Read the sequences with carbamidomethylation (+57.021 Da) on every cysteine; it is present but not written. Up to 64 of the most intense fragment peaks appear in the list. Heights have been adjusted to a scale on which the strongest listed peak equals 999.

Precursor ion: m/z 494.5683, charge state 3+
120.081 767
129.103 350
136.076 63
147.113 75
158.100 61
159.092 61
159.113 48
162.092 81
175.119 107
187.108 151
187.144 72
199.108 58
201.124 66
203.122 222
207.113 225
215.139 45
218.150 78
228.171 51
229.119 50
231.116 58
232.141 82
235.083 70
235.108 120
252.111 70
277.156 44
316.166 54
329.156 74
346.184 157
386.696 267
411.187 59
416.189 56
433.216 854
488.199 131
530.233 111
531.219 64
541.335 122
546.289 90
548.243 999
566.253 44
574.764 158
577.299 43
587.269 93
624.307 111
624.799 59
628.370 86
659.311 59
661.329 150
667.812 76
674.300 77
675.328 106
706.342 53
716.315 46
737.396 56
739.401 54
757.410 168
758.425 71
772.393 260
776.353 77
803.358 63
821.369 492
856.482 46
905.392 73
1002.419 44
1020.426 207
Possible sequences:
1. FSVKDEDLDSNGR [0.99]
Modifications: none
Mass error: +2.5 ppm
Source protein: Protocadherin alpha-C1 (PCDHAC1, Q9H158)
Location: 362-374
Taxon: Homo sapiens
Peak assignments:
548.243: y5+
433.216: y4+
120.081: imm. F
821.369: b7+
207.113: a2+
1020.426: y9+
574.764: y10++
346.184: y3+
187.108: internal SV
661.329: y6+
488.199: internal KDED
235.108: b2+
530.233: y5-H2O+
175.119: y1+
232.141: y2+
776.353: y7+
667.812: y12++
329.156: y3-NH3+
905.392: y8+
201.124: internal DL-CO
531.219: y5-NH3+
803.358: b7-H2O+
411.187: b7++
416.189: y4-NH3+
316.166: b3-H2O+
706.342: b6+
228.171: internal VK
229.119: internal DL
159.113: internal SV-CO
1002.419: y9-H2O+
566.253: y10-NH3++
577.299: b5+

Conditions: The sample was sourced from Homo sapiens. Precursors were fragmented using HCD.